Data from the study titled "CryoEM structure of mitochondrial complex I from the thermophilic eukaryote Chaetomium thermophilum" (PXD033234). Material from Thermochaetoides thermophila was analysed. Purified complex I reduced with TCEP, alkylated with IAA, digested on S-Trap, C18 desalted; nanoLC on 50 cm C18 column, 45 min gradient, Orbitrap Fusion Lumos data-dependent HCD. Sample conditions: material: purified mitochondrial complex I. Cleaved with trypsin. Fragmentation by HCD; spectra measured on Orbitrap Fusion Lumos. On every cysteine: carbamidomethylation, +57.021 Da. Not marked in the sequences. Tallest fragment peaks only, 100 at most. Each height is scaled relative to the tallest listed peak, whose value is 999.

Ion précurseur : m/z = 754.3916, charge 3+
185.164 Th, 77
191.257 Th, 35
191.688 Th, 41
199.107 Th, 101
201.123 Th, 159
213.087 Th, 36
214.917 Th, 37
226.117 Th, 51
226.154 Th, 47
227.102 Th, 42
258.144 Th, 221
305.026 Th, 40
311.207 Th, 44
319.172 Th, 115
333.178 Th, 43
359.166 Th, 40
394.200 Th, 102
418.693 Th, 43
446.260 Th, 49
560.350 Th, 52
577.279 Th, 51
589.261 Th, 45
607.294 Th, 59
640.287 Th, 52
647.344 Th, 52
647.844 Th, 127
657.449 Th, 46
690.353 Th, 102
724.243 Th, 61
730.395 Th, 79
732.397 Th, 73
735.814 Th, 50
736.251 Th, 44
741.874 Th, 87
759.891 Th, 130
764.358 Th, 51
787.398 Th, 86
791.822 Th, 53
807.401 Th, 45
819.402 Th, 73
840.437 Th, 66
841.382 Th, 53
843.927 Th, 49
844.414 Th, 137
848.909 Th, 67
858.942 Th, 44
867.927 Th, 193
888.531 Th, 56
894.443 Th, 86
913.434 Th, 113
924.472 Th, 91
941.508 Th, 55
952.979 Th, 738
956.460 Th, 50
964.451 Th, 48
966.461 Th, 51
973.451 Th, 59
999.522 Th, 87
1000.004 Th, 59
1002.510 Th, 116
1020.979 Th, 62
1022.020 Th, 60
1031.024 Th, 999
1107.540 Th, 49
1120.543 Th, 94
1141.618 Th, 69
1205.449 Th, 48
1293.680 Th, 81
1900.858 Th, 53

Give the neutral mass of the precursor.
2260.153 Da, i.e. (m/z − 1.00728) × 3.

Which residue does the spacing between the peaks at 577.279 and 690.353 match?
The match is leucine or isoleucine (L/I): gap 113.074, residue mass 113.084.

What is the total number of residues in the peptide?
Length: 20 residues.

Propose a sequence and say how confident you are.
{"SIGVGLTDRIEGPFELCIER": 0.99}

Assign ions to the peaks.
  201.123 b2
  258.144 b3
  577.279 y4
  690.353 y5
  759.891 y12²⁺
  819.402 y6
  867.927 y14²⁺
  924.472 y15²⁺
  952.979 y16²⁺
  966.461 y7
  1002.510 y17²⁺
  1022.020 y18-H2O²⁺
  1031.024 y18²⁺
  1120.543 y9
  1141.618 b11